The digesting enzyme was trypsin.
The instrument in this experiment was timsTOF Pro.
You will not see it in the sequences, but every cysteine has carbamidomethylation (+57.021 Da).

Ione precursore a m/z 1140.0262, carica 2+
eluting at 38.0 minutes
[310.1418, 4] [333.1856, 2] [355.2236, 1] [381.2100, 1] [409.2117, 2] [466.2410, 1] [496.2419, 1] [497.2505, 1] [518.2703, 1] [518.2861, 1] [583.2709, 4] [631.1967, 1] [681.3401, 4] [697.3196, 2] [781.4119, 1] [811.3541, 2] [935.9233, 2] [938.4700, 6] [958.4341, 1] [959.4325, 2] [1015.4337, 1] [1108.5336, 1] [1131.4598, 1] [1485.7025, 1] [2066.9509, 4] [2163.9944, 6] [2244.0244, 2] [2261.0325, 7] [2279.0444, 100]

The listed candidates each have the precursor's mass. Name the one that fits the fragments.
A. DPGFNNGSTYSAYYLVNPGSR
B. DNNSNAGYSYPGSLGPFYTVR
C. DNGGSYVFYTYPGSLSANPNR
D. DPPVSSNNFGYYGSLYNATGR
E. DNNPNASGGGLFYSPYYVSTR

Candidate D. Matching b and y ions: 2 for A, 1 for B, 1 for C, 15 for D and 1 for E.

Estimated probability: 99%
Assignments:
m/z 310.1418: b3+
m/z 333.1856: y3+
m/z 409.2117: b4+
m/z 496.2419: b5+
m/z 518.2703: y5+
m/z 583.2709: b6+
m/z 681.3401: y6+
m/z 697.3196: b7+
m/z 811.3541: b8+
m/z 935.9233: y17++
m/z 938.4700: y9+
m/z 958.4341: b9+
m/z 1015.4337: b10+
m/z 2066.9509: y19+
m/z 2163.9944: y20+
m/z 2279.0444: parent+